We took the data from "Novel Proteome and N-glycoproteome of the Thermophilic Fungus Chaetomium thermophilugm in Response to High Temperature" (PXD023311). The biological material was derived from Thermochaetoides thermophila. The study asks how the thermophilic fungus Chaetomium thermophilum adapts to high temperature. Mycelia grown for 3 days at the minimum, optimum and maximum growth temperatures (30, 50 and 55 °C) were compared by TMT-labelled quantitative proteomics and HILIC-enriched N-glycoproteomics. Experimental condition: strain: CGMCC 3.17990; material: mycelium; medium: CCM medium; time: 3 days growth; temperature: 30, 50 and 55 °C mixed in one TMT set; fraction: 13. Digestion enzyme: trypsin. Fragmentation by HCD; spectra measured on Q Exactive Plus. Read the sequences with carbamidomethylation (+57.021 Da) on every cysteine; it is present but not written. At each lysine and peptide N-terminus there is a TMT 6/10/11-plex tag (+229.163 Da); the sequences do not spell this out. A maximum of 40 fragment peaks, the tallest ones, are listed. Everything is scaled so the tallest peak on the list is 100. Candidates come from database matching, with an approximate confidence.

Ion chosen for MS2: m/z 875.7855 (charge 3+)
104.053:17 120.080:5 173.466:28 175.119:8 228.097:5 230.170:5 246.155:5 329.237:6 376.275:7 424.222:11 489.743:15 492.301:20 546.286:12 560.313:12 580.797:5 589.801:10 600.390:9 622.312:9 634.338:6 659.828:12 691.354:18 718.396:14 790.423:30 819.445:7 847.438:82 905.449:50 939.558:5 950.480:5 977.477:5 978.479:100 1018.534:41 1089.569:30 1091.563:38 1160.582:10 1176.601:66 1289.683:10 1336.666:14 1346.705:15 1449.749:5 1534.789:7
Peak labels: 175.12 -> y1 +R | 246.16 -> y2 +A | 560.31 -> y5 +NSI | 691.35 -> y6 +M | 790.42 -> y7 +V | 905.45 -> y8 +D | 1018.53 -> y9 +I | 1089.57 -> y10 +A | 1176.60 -> y11 +S | 1289.68 -> y12 +I | 1346.71 -> y13 +G | 1534.79 -> y15 +ST | 329.24 -> b1 +V | 492.30 -> b2 +Y | 718.40 -> b4 +PE | 847.44 -> b5 +E | 978.48 -> b6 +M | 1091.56 -> b7 +I | 1336.67 -> b10 +STG | 1449.75 -> b11 +I | 1160.58 -> b8-H2O | 819.45 -> a5 | 950.48 -> a6 | 104.05 -> immonium M | 230.17 -> intact tag
Possible identities:
#1 VYPEEMISTGISAIDVMNSIAR [99%]
Modified residues: only the fixed ones; Molecular formula: C111[13C]4H190N27[15N]O37S2; Theoretical neutral mass: 2624.3393 Da; Precursor error: -1.7 ppm; Matched intensity: 81%; Protein match: Vacuolar proton pump subunit B (CTHT_0005300, G0RY39); Organism: Chaetomium thermophilum